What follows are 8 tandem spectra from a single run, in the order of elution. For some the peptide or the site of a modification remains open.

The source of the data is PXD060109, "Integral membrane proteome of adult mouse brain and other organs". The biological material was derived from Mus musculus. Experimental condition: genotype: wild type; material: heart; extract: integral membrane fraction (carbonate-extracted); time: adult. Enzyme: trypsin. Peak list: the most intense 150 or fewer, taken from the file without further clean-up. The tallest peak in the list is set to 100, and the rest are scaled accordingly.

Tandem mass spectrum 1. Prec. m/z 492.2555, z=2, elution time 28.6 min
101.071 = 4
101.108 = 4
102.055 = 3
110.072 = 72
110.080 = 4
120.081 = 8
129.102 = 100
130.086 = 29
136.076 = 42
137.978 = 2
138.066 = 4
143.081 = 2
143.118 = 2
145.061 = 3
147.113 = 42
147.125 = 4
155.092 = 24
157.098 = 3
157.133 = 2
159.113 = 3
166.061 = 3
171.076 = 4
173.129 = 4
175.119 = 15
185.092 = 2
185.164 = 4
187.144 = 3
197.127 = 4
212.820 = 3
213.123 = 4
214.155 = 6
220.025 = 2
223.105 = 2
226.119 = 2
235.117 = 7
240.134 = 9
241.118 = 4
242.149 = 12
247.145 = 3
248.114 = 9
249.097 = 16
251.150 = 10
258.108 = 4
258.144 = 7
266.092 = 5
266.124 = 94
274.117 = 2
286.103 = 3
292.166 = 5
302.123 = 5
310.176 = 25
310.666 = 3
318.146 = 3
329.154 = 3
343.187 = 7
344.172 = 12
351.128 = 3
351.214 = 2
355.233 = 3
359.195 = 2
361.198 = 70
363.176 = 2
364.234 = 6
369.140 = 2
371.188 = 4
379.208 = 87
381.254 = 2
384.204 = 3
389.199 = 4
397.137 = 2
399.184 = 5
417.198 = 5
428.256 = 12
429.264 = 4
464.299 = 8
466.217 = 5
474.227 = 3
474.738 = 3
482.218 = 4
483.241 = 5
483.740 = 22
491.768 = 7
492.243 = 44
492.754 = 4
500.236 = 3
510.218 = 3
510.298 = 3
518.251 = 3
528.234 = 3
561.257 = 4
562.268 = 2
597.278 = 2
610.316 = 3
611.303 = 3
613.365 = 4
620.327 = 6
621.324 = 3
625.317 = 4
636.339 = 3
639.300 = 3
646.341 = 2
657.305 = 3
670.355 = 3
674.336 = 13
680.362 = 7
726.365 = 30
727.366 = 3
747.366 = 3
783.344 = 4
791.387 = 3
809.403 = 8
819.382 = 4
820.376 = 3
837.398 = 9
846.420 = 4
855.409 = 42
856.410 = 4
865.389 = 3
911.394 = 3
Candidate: KETS(+27.99)SLYK
Assignment confidence: 80%
Also possible: KETSS(+27.99)LYK - 10%
Explained peaks (top candidate): y1 at 147.113, y2 at 310.176, y4 at 510.298, y5 at 625.317, y6 at 726.365, y7 at 855.409, b2 at 258.144, b3 at 359.195, b5 at 561.257, b6 at 674.336, b7 at 837.398, y1-18 at 129.102, y1-17 at 130.086, y2-18 at 292.166, b2-18 at 240.134, b2-17 at 241.118, b6-17 at 657.305, b6-17(2+) at 329.154, b7-18 at 819.382, b7-17 at 820.376, a1 at 101.108, a6 at 646.341, a7 at 809.403, precursor-17(2+) at 483.740, internal-TS(+27.99)SL at 417.198, imm E at 102.055, imm Y at 136.076, y6+i at 727.366, y7+i at 856.410

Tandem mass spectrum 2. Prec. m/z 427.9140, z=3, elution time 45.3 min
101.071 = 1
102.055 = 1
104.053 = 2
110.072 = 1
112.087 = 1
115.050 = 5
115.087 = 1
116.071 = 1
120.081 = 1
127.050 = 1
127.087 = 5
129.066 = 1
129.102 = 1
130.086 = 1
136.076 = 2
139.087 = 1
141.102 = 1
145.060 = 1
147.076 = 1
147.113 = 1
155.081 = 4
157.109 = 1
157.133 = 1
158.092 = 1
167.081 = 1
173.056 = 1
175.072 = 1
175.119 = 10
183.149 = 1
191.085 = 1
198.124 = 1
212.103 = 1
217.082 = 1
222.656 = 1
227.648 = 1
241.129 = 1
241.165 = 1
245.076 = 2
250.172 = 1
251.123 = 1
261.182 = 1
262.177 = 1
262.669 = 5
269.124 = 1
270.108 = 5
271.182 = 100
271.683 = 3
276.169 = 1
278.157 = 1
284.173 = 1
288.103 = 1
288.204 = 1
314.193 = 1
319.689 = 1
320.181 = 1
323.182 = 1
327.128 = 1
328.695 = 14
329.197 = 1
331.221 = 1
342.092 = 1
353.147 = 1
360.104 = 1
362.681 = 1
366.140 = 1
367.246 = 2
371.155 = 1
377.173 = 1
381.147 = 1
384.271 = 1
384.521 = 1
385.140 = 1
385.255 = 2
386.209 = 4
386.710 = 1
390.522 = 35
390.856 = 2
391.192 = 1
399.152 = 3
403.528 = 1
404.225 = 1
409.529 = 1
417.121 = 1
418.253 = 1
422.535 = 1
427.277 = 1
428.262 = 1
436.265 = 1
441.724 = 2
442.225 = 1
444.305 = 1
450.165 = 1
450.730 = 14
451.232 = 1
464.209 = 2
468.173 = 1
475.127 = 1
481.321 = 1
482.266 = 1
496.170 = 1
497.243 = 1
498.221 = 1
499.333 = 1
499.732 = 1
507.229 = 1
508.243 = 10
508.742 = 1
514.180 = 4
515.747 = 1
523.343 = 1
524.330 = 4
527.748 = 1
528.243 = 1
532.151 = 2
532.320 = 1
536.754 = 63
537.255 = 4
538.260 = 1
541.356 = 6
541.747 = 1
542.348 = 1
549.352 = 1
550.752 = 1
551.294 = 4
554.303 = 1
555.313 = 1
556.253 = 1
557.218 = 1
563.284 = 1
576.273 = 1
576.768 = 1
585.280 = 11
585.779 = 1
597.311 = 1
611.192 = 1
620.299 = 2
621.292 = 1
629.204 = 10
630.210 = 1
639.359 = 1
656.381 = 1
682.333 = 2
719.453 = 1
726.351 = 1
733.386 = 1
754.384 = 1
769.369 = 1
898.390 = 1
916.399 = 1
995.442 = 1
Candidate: KH(+57.02)LIIGVSSDR
Assignment confidence: 35%
Also possible: K(+57.02)HLIIGVSSDR - 5%
Explained peaks (top candidate): y1 at 175.119, y3 at 377.173, y4 at 464.209, y5 at 563.284, y6 at 620.299, y7 at 733.386, b2 at 323.182, b3 at 436.265, b4 at 549.352, b6 at 719.453, b10(2+) at 554.303, y1-18 at 157.109, y1-17 at 158.092, b3-18 at 418.253, b4-17 at 532.320, imm H at 110.072, imm R-17 at 112.087

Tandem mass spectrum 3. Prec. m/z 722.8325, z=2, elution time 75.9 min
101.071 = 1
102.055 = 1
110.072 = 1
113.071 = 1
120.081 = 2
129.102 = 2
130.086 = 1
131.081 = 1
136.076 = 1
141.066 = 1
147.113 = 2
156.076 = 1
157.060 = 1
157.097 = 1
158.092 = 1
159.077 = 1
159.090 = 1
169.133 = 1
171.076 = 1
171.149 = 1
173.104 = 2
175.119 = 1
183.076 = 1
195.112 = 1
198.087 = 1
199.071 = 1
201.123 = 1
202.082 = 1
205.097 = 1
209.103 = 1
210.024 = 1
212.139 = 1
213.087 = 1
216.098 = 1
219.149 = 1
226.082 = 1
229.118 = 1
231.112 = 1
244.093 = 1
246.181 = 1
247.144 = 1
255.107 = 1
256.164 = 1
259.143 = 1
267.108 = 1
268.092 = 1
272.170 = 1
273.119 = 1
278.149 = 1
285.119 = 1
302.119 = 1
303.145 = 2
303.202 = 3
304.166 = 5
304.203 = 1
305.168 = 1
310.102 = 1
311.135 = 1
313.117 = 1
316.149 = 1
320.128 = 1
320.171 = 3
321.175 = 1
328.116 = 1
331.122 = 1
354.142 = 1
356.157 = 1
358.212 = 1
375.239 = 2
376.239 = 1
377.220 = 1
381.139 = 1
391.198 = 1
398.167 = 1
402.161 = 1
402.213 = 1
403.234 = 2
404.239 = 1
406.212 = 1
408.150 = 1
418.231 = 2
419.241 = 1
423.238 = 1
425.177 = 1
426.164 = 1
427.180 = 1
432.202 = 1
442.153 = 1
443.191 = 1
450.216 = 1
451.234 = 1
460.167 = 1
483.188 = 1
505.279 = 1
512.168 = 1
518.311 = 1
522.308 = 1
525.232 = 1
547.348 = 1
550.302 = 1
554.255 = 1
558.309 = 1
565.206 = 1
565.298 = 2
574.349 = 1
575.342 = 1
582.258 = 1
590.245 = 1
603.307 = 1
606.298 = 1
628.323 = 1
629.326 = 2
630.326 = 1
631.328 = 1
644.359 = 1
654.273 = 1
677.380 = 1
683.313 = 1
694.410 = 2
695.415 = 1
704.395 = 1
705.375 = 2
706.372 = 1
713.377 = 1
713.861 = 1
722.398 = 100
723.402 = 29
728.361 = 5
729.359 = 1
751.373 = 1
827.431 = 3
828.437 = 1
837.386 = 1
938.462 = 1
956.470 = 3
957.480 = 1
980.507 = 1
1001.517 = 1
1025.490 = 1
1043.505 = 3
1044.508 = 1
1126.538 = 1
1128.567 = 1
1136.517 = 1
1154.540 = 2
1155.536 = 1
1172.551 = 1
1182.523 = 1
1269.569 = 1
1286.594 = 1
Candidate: ASNT(+27.99)SEVYFDGVK
Assignment confidence: 90%
Explained peaks: y1 at 147.113, y2 at 246.181, y3 at 303.202, y4 at 418.231, y5 at 565.298, y6 at 728.361, y7 at 827.431, y8 at 956.470, y9 at 1043.505, y10 at 1172.551, y11 at 1286.594, b2 at 159.077, b3 at 273.119, b4 at 402.161, y1-18 at 129.102, y1-17 at 130.086, y8-18 at 938.462, y9-18 at 1025.490, y10-18 at 1154.540, y11-17 at 1269.569, b2-18 at 141.066, b3-18 at 255.107, a2 at 131.081, internal-SNT(+27.99)-18 at 313.117, internal-SEV at 316.149, internal-SNT(+27.99) at 331.122, internal-YFD at 426.164, internal-NT(+27.99)SE at 460.167, internal-YFDG at 483.188, internal-VYFD at 525.232, imm E at 102.055, imm F at 120.081, imm Y at 136.076, y3+i at 304.203, y6+i at 729.359, y7+i at 828.437, y8+i at 957.480, y9+i at 1044.508, y10-18+i at 1155.536

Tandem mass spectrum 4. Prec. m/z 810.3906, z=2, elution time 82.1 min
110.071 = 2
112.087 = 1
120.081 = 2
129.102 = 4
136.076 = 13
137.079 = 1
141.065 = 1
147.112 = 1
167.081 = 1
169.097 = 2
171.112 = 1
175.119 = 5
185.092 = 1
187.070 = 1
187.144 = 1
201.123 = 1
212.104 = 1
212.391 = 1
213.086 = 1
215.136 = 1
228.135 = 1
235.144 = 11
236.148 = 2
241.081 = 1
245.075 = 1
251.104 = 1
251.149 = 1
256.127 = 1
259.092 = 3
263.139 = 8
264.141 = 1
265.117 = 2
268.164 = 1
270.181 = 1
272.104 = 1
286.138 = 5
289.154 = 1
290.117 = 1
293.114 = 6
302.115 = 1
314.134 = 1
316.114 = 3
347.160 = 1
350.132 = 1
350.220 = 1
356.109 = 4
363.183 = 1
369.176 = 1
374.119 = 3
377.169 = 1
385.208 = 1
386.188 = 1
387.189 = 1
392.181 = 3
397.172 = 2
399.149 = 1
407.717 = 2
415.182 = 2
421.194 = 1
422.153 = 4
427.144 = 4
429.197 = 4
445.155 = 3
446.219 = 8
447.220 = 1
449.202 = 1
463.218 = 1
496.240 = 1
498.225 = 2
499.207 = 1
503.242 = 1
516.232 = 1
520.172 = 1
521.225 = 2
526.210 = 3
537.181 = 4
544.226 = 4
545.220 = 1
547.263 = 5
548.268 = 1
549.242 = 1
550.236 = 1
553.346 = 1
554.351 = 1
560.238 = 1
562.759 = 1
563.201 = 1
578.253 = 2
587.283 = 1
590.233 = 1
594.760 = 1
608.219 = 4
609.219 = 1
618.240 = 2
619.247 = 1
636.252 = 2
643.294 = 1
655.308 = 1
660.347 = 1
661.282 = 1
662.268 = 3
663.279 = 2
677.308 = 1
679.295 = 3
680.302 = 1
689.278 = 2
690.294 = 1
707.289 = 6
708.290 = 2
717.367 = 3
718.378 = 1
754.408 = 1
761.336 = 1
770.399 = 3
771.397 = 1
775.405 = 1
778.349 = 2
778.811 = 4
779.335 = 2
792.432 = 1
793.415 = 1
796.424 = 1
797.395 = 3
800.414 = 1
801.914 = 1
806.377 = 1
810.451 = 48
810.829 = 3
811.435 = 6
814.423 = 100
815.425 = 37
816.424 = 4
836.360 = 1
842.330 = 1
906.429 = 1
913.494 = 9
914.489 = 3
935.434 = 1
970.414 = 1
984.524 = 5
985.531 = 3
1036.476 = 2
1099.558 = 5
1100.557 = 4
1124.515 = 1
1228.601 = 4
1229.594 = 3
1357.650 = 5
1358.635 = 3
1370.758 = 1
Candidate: VYEEDAVPGLTPC(+71.04)R
Assignment confidence: 75%
Explained peaks: y1 at 175.119, y3 at 446.219, y4 at 547.263, y5 at 660.347, y6 at 717.367, y7 at 814.423, y7(2+) at 407.717, y8 at 913.494, y9 at 984.524, y10 at 1099.558, y11 at 1228.601, y12 at 1357.650, b2 at 263.139, b3 at 392.181, b4 at 521.225, b5 at 636.252, b6 at 707.289, y3-17 at 429.197, y7-18 at 796.424, y7-17 at 797.395, b5-18 at 618.240, b6-18 at 689.278, a2 at 235.144, a6 at 679.295, internal-AV at 171.112, internal-DA at 187.070, internal-EE-18 at 241.081, internal-ED at 245.075, internal-EE at 259.092, internal-YE-28 at 265.117, internal-AVP at 268.164, internal-PC(+71.04) at 272.104, internal-DAV at 286.138, internal-YE at 293.114, internal-EDA at 316.114, internal-EED-18 at 356.109, internal-EED at 374.119, internal-EDAV at 415.182, internal-YEE at 422.153, internal-EEDA at 445.155, internal-YEED at 537.181, imm R-17 at 112.087, imm Y at 136.076, imm Y+i at 137.079, a2+i at 236.148, b2+i at 264.141, y3+i at 447.220, y4+i at 548.268, b5-18+i at 619.247, a6+i at 680.302, b6+i at 708.290, y7+i at 815.425, y7+2i at 816.424, y9+i at 985.531, y10+i at 1100.557, y11+i at 1229.594

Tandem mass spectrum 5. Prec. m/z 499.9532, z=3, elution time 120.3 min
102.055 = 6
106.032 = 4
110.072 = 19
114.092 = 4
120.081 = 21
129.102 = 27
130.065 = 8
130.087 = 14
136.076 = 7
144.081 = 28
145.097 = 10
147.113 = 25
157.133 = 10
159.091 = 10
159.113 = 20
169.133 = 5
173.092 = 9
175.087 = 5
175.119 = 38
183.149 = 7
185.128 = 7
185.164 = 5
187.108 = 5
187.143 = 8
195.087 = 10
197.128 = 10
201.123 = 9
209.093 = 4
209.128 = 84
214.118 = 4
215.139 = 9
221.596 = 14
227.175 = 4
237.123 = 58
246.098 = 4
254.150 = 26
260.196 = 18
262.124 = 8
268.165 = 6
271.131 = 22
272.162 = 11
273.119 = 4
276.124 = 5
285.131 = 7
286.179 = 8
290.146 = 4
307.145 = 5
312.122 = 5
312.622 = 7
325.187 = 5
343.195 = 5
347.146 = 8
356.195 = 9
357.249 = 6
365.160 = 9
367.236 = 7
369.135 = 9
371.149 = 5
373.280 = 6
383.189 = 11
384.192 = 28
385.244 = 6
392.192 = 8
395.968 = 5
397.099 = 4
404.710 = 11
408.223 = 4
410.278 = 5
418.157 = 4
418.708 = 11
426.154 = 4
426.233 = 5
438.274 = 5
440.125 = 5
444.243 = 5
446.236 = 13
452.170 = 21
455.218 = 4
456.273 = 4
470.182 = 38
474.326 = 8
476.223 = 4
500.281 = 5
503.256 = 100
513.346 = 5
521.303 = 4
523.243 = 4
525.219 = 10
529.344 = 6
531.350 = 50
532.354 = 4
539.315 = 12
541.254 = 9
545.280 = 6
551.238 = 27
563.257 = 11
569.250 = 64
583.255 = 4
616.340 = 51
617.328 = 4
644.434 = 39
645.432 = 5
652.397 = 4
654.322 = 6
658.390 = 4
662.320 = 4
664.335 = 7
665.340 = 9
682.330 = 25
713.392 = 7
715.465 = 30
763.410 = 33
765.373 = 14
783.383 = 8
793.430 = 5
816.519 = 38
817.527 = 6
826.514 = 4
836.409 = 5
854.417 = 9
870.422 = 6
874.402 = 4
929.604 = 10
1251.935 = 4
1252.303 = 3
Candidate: HGC(+71.04)TVLTALGTILK
Assignment confidence: 90%
Explained peaks: y1 at 147.113, y2 at 260.196, y3 at 373.280, y3(2+) at 187.143, y4 at 474.326, y5 at 531.350, y6 at 644.434, y7 at 715.465, y8 at 816.519, y9 at 929.604, b2 at 195.087, b3 at 369.135, b4 at 470.182, b5 at 569.250, b5(2+) at 285.131, b6 at 682.330, b7 at 783.383, b7(2+) at 392.192, b8 at 854.417, y1-18 at 129.102, y1-17 at 130.087, y5-18 at 513.346, b4-18 at 452.170, b5-18 at 551.238, b5-18(2+) at 276.124, b7-18 at 765.373, b7-18(2+) at 383.189, b8-18 at 836.409, b8-18(2+) at 418.708, a5 at 541.254, internal-LGT-18 at 254.150, internal-LTA-18 at 268.165, internal-LGT at 272.162, internal-LTA at 286.179, internal-TALG at 343.195, internal-VLTA at 385.244, imm H at 110.072, y5+i at 532.354, y6+i at 645.432, y8+i at 817.527

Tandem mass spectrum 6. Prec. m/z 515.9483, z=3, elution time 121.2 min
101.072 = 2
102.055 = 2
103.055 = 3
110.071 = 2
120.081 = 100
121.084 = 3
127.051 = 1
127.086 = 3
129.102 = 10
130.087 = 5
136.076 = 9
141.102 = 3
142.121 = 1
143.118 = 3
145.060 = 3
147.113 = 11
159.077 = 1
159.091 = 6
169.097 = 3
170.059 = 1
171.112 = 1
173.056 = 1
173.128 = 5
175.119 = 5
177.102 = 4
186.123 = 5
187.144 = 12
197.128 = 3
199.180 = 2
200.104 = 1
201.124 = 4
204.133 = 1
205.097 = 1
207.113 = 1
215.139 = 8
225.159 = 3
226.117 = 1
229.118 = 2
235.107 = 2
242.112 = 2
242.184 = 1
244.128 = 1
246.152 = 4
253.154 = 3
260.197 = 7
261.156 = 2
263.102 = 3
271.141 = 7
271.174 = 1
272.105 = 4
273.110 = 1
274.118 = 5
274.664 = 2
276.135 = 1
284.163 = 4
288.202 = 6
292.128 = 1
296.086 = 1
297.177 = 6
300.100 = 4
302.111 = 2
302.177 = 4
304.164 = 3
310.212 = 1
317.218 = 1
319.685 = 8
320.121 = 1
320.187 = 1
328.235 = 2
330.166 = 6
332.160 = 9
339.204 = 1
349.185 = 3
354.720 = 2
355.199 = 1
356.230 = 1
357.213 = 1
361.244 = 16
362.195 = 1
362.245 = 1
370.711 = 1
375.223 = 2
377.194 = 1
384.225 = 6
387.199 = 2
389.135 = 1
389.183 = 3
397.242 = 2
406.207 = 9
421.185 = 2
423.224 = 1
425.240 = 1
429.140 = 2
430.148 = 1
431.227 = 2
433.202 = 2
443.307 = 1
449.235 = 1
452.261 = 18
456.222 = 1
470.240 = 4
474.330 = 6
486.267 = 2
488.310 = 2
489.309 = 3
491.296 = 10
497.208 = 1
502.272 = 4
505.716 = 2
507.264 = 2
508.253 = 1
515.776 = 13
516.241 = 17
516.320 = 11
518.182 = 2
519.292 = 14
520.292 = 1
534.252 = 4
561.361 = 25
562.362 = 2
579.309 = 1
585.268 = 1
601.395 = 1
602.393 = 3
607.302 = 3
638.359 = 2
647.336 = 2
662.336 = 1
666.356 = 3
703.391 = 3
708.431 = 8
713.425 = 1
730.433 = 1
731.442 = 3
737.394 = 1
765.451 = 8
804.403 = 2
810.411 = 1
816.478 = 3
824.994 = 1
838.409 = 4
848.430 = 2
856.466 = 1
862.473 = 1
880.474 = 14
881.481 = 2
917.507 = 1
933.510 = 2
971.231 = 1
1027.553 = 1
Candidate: QAAKTEIEK(+27.99)LQMK
Assignment confidence: 30%
Explained peaks: y1 at 147.113, y3 at 406.207, y4 at 519.292, y7 at 917.507, y10(2+) at 638.359, b2 at 200.104, b3 at 271.141, b9 at 1027.553, y1-18 at 129.102, y1-17 at 130.087, y3-17 at 389.183, y4-17 at 502.272, a1 at 101.072, imm E at 102.055, y4+i at 520.292

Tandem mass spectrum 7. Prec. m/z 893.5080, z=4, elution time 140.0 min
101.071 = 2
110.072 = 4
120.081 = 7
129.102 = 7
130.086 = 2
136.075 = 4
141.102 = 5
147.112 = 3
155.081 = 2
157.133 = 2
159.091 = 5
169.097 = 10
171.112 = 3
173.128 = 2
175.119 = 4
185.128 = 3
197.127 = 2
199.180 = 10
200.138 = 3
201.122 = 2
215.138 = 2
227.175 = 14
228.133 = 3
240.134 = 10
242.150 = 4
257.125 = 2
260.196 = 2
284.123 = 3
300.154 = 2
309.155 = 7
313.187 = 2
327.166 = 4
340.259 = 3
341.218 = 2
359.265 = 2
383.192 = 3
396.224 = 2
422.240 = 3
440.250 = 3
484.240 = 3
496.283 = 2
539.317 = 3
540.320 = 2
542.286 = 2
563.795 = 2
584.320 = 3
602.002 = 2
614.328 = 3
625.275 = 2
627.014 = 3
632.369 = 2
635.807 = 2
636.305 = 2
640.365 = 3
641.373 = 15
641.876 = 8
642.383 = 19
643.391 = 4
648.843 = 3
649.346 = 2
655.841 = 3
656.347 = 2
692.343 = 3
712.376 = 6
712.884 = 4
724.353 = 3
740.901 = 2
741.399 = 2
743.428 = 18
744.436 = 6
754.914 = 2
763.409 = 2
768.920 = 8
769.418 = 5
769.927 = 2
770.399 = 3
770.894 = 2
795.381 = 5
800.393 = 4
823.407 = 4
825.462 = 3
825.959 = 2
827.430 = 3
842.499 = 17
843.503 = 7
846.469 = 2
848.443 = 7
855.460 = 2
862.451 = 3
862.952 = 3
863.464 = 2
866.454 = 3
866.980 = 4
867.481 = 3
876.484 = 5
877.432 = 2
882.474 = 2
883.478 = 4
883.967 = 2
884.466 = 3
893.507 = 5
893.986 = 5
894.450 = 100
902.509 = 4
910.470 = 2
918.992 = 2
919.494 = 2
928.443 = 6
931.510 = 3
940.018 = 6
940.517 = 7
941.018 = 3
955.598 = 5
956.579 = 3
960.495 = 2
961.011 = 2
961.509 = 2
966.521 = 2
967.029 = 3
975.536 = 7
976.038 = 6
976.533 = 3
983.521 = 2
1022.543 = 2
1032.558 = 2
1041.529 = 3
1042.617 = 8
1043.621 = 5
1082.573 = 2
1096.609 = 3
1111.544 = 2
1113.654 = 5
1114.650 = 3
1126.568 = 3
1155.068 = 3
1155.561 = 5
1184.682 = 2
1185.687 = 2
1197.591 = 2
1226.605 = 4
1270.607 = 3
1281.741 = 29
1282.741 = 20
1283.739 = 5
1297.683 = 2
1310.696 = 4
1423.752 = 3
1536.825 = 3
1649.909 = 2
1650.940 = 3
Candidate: LLLADEN(+0.98)GRVGGINLLTAGALAGVPAASLVTPADVIK
Assignment confidence: 90%
Explained peaks: y1 at 147.112, y2 at 260.196, y3 at 359.265, y6 at 642.383, y7 at 743.428, y8 at 842.499, y10 at 1042.617, y11 at 1113.654, y12 at 1184.682, y13 at 1281.741, y13(2+) at 641.373, b2 at 227.175, b3 at 340.259, b7 at 770.399, b9 at 983.521, b10 at 1082.573, b14 at 1423.752, b14(2+) at 712.376, b15 at 1536.825, b15(2+) at 768.920, b16 at 1649.909, b16(2+) at 825.462, b19(2+) at 940.018, b20(2+) at 975.536, y1-18 at 129.102, y1-17 at 130.086, y11-17 at 1096.609, y13-18(2+) at 632.369, b17-18(2+) at 866.980, b18-18(2+) at 902.509, b19-17(2+) at 931.510, b20-18(2+) at 966.521, a2 at 199.180, precursor(4+) at 893.507, internal-PA-28 at 141.102, internal-LA-28 at 157.133, internal-PA at 169.097, internal-GI at 171.112, internal-SL-28 at 173.128, internal-LA at 185.128, internal-VP at 197.127, internal-IN-28 at 200.138, internal-SL at 201.122, internal-LT at 215.138, internal-IN at 228.133, internal-PAA at 240.134, internal-GAL at 242.150, internal-PAD at 284.123, internal-LAD at 300.154, internal-AGAL at 313.187, internal-PAAS at 327.166, internal-INL at 341.218, internal-PADV at 383.192, internal-PAASL at 440.250, internal-PAASLV at 539.317, internal-PAASLV+i at 540.320, y13(2+)+i at 641.876, y6+i at 643.391, b14(2+)+i at 712.884, y7+i at 744.436, b15(2+)+i at 769.418, b15(2+)+2i at 769.927, b16(2+)+i at 825.959, y8+i at 843.503, b17-18(2+)+i at 867.481, b19(2+)+i at 940.517, b19(2+)+2i at 941.018, b20-18(2+)+i at 967.029, b20(2+)+i at 976.038, b20(2+)+2i at 976.533, y10+i at 1043.621, y11+i at 1114.650, y12+i at 1185.687, y13+i at 1282.741, y13+2i at 1283.739

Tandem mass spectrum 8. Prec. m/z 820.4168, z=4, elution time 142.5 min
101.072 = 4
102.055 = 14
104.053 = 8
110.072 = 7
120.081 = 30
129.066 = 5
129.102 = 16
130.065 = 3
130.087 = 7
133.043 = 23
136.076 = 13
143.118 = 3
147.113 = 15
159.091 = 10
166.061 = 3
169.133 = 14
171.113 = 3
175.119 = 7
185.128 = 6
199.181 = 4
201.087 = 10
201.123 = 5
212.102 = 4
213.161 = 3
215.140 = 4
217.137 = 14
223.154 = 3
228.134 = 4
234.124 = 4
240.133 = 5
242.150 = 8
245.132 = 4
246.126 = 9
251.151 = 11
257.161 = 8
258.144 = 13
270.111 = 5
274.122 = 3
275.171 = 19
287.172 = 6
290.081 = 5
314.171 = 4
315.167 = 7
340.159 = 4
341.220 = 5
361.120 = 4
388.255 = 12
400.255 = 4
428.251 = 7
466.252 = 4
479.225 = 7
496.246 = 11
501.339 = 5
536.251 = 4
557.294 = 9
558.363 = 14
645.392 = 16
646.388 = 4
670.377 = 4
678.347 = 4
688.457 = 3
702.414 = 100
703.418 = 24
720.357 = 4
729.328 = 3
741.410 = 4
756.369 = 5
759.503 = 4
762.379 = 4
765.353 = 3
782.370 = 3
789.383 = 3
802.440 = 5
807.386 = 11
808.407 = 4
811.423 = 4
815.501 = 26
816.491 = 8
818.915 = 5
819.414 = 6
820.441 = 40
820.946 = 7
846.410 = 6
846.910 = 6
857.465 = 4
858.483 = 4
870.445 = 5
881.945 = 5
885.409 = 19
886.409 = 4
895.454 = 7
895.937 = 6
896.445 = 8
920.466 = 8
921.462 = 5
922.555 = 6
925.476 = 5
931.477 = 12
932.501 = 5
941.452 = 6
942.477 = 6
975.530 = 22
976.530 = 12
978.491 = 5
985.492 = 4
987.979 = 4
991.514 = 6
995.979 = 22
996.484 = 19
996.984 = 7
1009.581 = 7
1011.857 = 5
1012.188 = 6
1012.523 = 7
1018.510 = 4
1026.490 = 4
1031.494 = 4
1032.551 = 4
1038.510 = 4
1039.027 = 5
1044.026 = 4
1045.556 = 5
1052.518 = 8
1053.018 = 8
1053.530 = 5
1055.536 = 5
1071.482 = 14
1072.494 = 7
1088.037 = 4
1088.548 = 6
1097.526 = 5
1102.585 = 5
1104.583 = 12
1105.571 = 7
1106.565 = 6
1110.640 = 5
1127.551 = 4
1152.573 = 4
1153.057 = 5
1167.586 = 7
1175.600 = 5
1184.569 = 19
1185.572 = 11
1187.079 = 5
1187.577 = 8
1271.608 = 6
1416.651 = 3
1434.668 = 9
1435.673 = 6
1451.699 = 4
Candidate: (+27.99)-KPNQPYEWISYKEVAELAEC(+57.02)IGSGLIQK
Assignment confidence: 30%
Explained peaks: y1 at 147.113, y2 at 275.171, y3 at 388.255, y4 at 501.339, y5 at 558.363, y6 at 645.392, y7 at 702.414, y8 at 815.501, y9 at 975.530, y10 at 1104.583, y11 at 1175.600, b4 at 496.246, b6 at 756.369, b7 at 885.409, b8 at 1071.482, b8(2+) at 536.251, b9 at 1184.569, b10 at 1271.608, b11 at 1434.668, b13(2+) at 846.410, b14(2+) at 895.937, b15(2+) at 931.477, b16(2+) at 995.979, b17(2+) at 1052.518, b18(2+) at 1088.037, b19(2+) at 1152.573, y1-17 at 130.087, y2-18 at 257.161, y2-17 at 258.144, y19-18(2+) at 1039.027, b4-17 at 479.225, b11-18 at 1416.651, b17-17(2+) at 1044.026, a1 at 129.102, internal-VA-28 at 143.118, internal-VA at 171.113, internal-LA at 185.128, internal-AE at 201.087, internal-IS at 201.123, internal-PN at 212.102, internal-IQ at 242.150, internal-C(+57.02)I-28 at 246.126, internal-C(+57.02)I at 274.122, internal-EC(+57.02) at 290.081, internal-AEL at 314.171, internal-IGSG at 315.167, internal-PNQ at 340.159, internal-AEC(+57.02) at 361.120, internal-KEVA at 428.251, imm Q at 101.072, imm E at 102.055, imm C(cam) at 133.043, imm Y at 136.076, imm W at 159.091, y7+i at 703.418, b13(2+)+i at 846.910, b7+i at 886.409, b14(2+)+i at 896.445, y9+i at 976.530, b16(2+)+i at 996.484, b16(2+)+2i at 996.984, b17(2+)+i at 1053.018, b8+i at 1072.494, b9+i at 1185.572, b11+i at 1435.673